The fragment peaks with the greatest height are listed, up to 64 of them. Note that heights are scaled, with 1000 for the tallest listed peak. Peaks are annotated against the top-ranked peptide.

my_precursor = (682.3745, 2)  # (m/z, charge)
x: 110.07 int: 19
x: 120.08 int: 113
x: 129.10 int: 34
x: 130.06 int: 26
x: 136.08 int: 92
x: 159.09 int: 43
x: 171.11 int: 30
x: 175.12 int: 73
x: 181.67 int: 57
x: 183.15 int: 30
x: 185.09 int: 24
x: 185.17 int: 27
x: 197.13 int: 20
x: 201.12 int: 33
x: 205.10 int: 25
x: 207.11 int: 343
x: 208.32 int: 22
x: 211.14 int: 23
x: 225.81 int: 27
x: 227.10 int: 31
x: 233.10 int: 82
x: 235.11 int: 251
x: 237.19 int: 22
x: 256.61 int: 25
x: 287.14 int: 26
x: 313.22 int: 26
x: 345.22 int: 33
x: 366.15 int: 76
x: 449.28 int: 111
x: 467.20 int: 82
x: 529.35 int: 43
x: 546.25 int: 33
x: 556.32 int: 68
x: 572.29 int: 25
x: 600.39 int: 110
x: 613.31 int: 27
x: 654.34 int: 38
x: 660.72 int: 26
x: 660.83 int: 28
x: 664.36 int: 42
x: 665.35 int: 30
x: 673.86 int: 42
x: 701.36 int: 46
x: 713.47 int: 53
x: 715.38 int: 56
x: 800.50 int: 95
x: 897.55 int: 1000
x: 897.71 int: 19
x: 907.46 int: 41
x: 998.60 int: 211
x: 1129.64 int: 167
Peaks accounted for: 175.12 is y1, 345.22 is y3, 529.35 is y5, 600.39 is y6, 713.47 is y7, 800.50 is y8, 897.55 is y9, 449.28 is y9²⁺, 998.60 is y10, 1129.64 is y11, 235.11 is b2, 366.15 is b3, 467.20 is b4, 556.32 is y11-H2O²⁺, 207.11 is a2, 673.86 is parent-NH3²⁺, 171.11 is internal LG, 185.09 is internal PS, 201.12 is internal SI, 205.10 is internal MT-CO, 233.10 is internal MT, 120.08 is imm(F)
Top candidate: SFMTPSIAALLGR
Match confidence: confident
Other possibilities: n/a
Chemical formula: C61H102N16O17S
Calculated monoisotopic mass: 1362.7330 Da
Intensity explained: 76%
Bonds covered: 9 of 12
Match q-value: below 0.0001
Order not fixed by the main ion series: S1-F2, A9-L10, L11-G12

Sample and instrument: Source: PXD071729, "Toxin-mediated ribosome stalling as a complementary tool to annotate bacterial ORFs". Sample source (organism): Mycobacterium tuberculosis H37Rv. Proteins were cut into peptides with trypsin. The data come from Orbitrap Eclipse.